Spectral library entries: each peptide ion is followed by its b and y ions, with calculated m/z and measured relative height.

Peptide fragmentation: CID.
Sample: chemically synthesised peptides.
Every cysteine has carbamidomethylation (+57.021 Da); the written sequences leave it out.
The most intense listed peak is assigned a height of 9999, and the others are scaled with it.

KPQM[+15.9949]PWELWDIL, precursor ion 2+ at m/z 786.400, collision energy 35
245.1860:300 y2
360.2129:200 y3
501.2490:1999 b4
513.7575:200 b8(2+)
546.2922:400 y4
598.3018:200 b5
606.7972:800 b9(2+)
659.3763:300 y5
664.3106:8197 b10(2+)
720.8527:9999 b11(2+)
913.4236:800 b7
1026.5077:1400 b8
1071.5509:400 y8
1212.5870:1400 b9
1327.6140:1500 b10
1346.6449:100 y10

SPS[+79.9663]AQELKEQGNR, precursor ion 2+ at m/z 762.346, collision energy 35
346.1833:200 y3
474.2419:600 y4
551.1861:400 b5
586.8046:4899 y10(2+)
603.2845:900 y5
670.3037:9999 y11(2+)
680.2287:300 b6
718.8301:200 y12(2+)
731.3795:900 y6
793.3128:100 b7
844.4636:600 y7
921.4077:300 b8
973.5061:500 y8
1101.5647:400 y9
1172.6018:1000 y10

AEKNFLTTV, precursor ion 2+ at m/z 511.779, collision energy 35
201.0870:2368 b2
219.1339:5527 y2
320.1816:4211 y3
329.1819:526 b3
402.7162:526 b7(2+)
433.2657:1578 y4
443.2249:789 b4
453.2400:4472 b8(2+)
476.2609:1053 y8(2+)
580.3341:526 y5
590.2933:2632 b5
694.3770:1053 y6
703.3774:9999 b6
804.4250:8944 b7
822.4720:6054 y7
905.4727:2106 b8

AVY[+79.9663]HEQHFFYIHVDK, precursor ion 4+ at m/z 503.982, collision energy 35
147.1128:200 y1
171.1128:600 b2
249.6372:800 y4(2+)
258.8097:100 y6(3+)
262.1397:500 y2
276.1043:300 b4(2+)
307.8325:100 y7(3+)
340.6256:200 b5(2+)
356.8553:400 y8(3+)
361.2082:1200 y3
364.8148:100 b8(3+)
387.7109:300 y6(2+)
402.5416:1100 y9(3+)
404.6549:400 b6(2+)
414.1425:700 b3
445.2278:500 y10(3+)
461.2451:1700 y7(2+)
468.1920:2300 b10(3+)
473.1844:1700 b7(2+)
488.2420:1000 y11(3+)
498.2671:1800 y4
533.9283:800 y12(3+)
534.7793:1899 y8(2+)
546.7186:700 b8(2+)
551.2014:900 b4
584.5958:700 b13(3+)
603.3087:900 y9(2+)
611.3511:1000 y5
614.9382:9999 y13(3+)
620.2528:2199 b9(2+)
622.9382:5497 b14(3+)
647.9610:1999 y14(3+)
667.3380:100 y10(2+)
680.2440:1200 b5
701.7844:3401 b10(2+)
731.8593:300 y11(2+)
758.3265:1500 b11(2+)
774.4145:800 y6
808.3026:500 b6
826.8560:100 b12(2+)
921.4828:500 y7
1068.5513:200 y8

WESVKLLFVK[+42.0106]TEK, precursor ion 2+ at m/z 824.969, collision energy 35
276.1554:300 y2
316.1292:1700 b2
377.2031:1300 y3
403.1612:1200 b3
428.7500:100 b7(2+)
502.2296:900 b4
547.3086:3501 y4
551.8184:100 b9(2+)
574.3579:1200 y9(2+)
623.8921:300 y10(2+)
630.3246:900 b5
646.3770:2800 y5
667.4081:3501 y11(2+)
687.3950:200 b11(2+)
731.9294:1300 y12(2+)
743.4086:3200 b6
793.4454:9501 y6
856.4927:2900 b7
906.5295:7699 y7
1003.5612:1400 b8
1019.6136:9999 y8
1102.6295:1999 b9
1147.7085:6098 y9
1246.7770:1100 y10
1272.7351:1600 b10
1333.8090:2099 y11
1373.7827:500 b11
1502.8253:800 b12

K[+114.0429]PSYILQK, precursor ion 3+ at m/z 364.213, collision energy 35
147.1128:300 y1
170.6026:200 b2(2+)
194.6314:800 y3(2+)
214.1186:100 b3(2+)
251.1734:2099 y4(2+)
275.1714:700 y2
295.6503:400 b4(2+)
332.7050:500 y5(2+)
340.1979:3300 b2
352.1923:4399 b5(2+)
376.2211:1100 y6(2+)
388.2554:9999 y3
408.7343:900 b6(2+)
424.7475:600 y7(2+)
427.2299:300 b3
472.7636:400 b7(2+)
501.3395:1999 y4
590.2933:3798 b4
664.4028:300 y5
703.3774:600 b5
751.4349:400 y6

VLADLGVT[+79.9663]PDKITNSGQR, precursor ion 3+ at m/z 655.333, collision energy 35
213.1598:900 b2
284.1969:300 b3
331.6645:300 y6(2+)
360.1990:300 y3
388.2065:100 y7(2+)
399.2238:600 b4
447.2310:500 y4
452.2540:200 y8(2+)
509.7674:100 y9(2+)
512.3079:700 b5
558.2938:800 y10(2+)
561.2739:1999 y5
569.3293:700 b6
595.2969:200 b11(2+)
648.8008:100 y11(2+)
662.3217:1000 y6
668.3978:400 b7
698.3350:600 y12(2+)
702.3627:400 b13(2+)
726.8458:5297 y13(2+)
759.3842:400 b14(2+)
775.4057:500 y7
783.3878:2199 y14(2+)
802.9002:200 b15(2+)
831.4109:200 b16(2+)
840.9012:2600 y15(2+)
849.4117:300 b8
876.4198:9999 y16(2+)
895.4402:100 b17(2+)
903.5007:100 y8
932.9619:1300 y17(2+)
1115.5803:200 y10
1189.5864:300 b11

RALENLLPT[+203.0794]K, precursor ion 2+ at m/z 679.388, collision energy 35
454.2716:100 b8(2+)
470.2722:700 b4
548.2926:2199 y3
661.3767:600 y4
697.3992:900 b6
810.4832:9999 b7
888.5037:400 y6
907.5359:100 b8
1211.6631:200 b9

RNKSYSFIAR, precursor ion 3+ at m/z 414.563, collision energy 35
136.0793:1723 b2(2+)
175.1190:2413 y1
243.6428:1723 b4(2+)
246.1561:2759 y2
253.6579:690 y4(2+)
271.1513:1034 b2
325.1745:2413 b5(2+)
359.2401:9999 y3
368.6905:690 b6(2+)
378.7056:1379 y6(2+)
399.2463:6552 b3
442.2247:1034 b7(2+)
486.2783:1723 b4
498.7667:1034 b8(2+)
506.3085:8964 y4
534.2853:690 b9(2+)
593.3406:8964 y5
649.3416:1034 b5
756.4039:1379 y6

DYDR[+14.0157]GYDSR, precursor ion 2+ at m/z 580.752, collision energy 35
262.1510:7001 y2
384.1934:1100 y6(2+)
523.2385:3100 y8(2+)
564.2413:100 b4
597.2627:200 y5
784.3260:800 b6
882.4064:200 y7
899.3530:9999 b7
986.3850:100 b8